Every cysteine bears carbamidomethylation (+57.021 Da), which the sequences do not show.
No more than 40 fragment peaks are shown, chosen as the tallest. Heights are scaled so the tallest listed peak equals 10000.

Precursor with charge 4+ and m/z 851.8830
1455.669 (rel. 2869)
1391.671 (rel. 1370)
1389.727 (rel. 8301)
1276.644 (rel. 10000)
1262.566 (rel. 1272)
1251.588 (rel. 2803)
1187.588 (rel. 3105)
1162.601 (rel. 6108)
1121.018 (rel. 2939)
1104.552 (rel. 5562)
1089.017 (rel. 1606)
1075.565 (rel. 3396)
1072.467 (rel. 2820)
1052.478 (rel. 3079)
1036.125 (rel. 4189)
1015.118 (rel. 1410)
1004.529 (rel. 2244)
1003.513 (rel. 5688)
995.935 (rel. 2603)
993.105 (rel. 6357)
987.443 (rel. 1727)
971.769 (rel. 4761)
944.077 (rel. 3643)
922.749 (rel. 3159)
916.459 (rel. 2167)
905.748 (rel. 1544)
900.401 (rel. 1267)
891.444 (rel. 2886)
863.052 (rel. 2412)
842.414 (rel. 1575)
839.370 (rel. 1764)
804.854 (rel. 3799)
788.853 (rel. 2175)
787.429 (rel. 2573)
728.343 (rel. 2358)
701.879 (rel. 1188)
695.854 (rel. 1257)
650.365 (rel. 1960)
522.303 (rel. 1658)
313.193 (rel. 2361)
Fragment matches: 522.30 (y4+), 650.37 (y5+), 787.43 (y6+), 916.46 (y7+), 1003.51 (y8+), 1104.55 (y9+), 1251.59 (y10+), 1455.67 (y12+), 728.34 (y12++), 995.94 (y16++), 1052.48 (y17++), 1121.02 (y18++), 839.37 (y20+++), 863.05 (y21+++), 905.75 (y22+++), 944.08 (y23+++), 993.11 (y24+++), 1036.13 (y25+++), 1187.59 (y10-CH4SO+), 1391.67 (y12-CH4SO+), 1089.02 (y18-CH4SO++)
Sequence: GLQEFDQAM[Oxidation]QHLEENYGFM[Oxidation]TSEHQFISR (99%)
Mods: oxidation on M9 and oxidation on M19; Calculated monoisotopic mass: 3403.4874 Da; Precursor error: +4.5 ppm; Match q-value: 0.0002; Neutral mass: 3403.503 Da

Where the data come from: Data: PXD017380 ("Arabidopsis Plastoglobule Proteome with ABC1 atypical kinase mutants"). The sample was taken from Arabidopsis thaliana. The sample: strain: Col-0; time: 2.5 weeks growth; medium: soil, 16 hour photoperiod. Enzyme: trypsin. Which instrument? Q Exactive.